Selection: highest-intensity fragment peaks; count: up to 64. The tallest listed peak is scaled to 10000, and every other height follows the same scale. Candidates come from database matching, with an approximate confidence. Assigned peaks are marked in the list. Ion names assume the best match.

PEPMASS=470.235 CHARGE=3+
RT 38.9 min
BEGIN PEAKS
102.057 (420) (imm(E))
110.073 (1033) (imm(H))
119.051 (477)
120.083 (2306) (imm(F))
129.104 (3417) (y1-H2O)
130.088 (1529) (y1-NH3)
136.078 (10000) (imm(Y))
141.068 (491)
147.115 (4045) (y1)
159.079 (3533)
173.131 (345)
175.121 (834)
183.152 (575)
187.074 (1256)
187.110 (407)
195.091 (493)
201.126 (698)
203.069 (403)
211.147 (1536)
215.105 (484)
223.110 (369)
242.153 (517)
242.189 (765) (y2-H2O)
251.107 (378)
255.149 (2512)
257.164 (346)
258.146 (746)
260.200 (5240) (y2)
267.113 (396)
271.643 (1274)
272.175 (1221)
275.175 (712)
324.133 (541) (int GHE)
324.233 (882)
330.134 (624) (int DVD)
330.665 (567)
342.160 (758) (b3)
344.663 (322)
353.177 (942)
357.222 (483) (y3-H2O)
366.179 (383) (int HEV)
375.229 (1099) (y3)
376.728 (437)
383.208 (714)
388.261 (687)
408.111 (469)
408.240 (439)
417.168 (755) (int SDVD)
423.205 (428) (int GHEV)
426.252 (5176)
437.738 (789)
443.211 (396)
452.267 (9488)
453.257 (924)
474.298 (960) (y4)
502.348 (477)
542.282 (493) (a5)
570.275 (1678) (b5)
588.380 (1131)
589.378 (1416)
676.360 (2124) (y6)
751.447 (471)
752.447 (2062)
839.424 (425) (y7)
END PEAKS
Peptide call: FGHEVYSDVDLK
P(correct): 0.99
Mods: none
Formula: C64H93N15O21
Theoretical neutral mass: 1407.6670 Da
Matched intensity: 45%
Protein: Putative tRNA (cytidine(34)-2'-O)-methyltransferase (trmL, A0A4R9CJE0)
Precursor neutral mass: 1407.683 Da

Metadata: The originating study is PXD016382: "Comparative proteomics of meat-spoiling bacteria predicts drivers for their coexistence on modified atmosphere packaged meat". Experimental condition: material: bacterial cells; medium: meat simulation medium; time: exponential growth phase. Digested with trypsin. Mass spectrometer Q Exactive HF-X, fragmentation HCD.